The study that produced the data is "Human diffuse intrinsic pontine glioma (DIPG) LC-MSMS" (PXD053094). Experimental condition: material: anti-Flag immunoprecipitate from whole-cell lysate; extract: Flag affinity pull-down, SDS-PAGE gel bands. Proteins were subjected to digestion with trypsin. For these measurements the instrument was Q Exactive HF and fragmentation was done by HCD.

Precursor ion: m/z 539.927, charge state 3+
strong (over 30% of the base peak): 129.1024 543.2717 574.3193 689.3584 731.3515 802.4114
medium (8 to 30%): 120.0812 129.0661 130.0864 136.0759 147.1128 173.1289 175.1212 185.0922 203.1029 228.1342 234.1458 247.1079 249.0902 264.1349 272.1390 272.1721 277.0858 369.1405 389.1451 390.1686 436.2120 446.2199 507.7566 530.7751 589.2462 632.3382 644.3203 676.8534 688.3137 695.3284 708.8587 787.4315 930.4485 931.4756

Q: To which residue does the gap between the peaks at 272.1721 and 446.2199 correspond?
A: Gap: 174.0478 | Match: cysteine (C) with propionamide | Residue mass: 174.0463

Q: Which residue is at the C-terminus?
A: Arginine, i.e. R.

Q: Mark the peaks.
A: 175.12 y1, 185.09 b2-H2O, 203.10 b2, 272.14 y4^2, 272.17 y2, 446.22 y3, 543.27 y4, 589.25 b5, 644.32 y5, 688.31 b6, 731.35 y6, 930.45 y8

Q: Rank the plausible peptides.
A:
1. TTEEQVQASTPC[Propionamide]PR: 90%